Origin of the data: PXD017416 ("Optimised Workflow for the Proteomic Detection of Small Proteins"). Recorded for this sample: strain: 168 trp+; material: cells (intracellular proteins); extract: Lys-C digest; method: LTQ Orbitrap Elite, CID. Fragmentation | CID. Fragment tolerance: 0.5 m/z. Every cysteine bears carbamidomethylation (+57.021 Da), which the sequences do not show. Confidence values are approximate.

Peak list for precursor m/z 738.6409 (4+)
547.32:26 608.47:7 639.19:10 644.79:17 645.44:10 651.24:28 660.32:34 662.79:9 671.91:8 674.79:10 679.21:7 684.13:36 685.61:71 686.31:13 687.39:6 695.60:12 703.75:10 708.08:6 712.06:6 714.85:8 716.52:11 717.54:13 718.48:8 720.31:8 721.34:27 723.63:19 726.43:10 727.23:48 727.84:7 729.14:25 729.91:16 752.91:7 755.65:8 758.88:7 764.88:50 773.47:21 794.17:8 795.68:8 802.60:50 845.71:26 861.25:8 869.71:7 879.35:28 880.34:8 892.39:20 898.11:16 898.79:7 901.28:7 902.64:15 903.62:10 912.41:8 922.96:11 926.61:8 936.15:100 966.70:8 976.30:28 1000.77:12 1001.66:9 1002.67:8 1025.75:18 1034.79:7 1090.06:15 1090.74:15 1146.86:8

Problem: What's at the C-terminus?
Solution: It is lysine (K).

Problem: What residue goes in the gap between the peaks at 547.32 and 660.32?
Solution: The residue mass of leucine or isoleucine (L/I) is 113.08, which matches the gap of 113.00.

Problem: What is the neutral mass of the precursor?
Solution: 2950.534 Da, found by subtracting 1.00728 from the m/z and multiplying the difference by 4.

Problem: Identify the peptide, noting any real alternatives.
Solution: KDPIHRQAPSFDQLSTEVEILETGIK, probability 0.99

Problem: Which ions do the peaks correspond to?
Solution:
936.15  b(25)+++
802.60  b(21)+++
764.88  b(20)+++
727.23  b(19)+++
684.13  b(18)+++
660.32  y(6)+
976.30  b(17)++
547.32  y(5)+
773.47  y(7)+
1025.75  b(18)++
1090.06  b(19)++
716.52  y(13)++
861.25  b(15)++
1146.86  b(20)++

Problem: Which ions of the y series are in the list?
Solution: y5, y6, y7 and y13.

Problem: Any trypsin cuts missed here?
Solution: 2, located after K1 and R6.

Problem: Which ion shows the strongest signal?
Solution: The signal at m/z 936.15 is annotated b(25)+++: the first 25 residues (KDPIHRQAPSFDQLSTEVEILETGI), charge 3+.